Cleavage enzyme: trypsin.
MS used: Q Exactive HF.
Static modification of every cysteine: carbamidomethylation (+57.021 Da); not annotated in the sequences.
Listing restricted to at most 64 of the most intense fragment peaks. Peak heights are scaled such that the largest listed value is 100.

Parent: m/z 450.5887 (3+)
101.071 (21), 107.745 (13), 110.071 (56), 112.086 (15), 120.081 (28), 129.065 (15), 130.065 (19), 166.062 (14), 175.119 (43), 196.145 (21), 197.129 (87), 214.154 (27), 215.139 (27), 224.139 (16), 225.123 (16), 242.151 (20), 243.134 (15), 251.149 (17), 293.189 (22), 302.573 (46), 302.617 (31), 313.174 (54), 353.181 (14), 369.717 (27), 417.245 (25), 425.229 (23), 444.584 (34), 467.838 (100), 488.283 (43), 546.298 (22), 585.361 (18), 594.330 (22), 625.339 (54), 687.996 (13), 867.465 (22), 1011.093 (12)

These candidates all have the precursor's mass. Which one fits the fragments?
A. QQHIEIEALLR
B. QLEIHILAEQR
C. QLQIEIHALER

QLQIEIHALER, listed as C. Ion matches (b and y): 1 for A, 2 for B and 8 for C.

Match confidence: firm
Annotated peaks: {"a1": 101.071, "immonium H": 110.071, "immonium R-NH3": 112.086, "y1": 175.119, "a2": 214.154, "internal IE-CO": 215.139, "b2-H2O": 224.139, "b2-NH3": 225.123, "b2": 242.151, "internal IE": 243.134, "internal IH": 251.149, "y5²⁺": 313.174, "b3-NH3": 353.181, "y6²⁺": 369.717, "y3": 417.245, "y7-H2O²⁺": 425.229, "parent-H2O³⁺": 444.584, "y4": 488.283, "y9-NH3²⁺": 546.298, "b5-H2O": 594.330, "y5": 625.339, "y7": 867.465}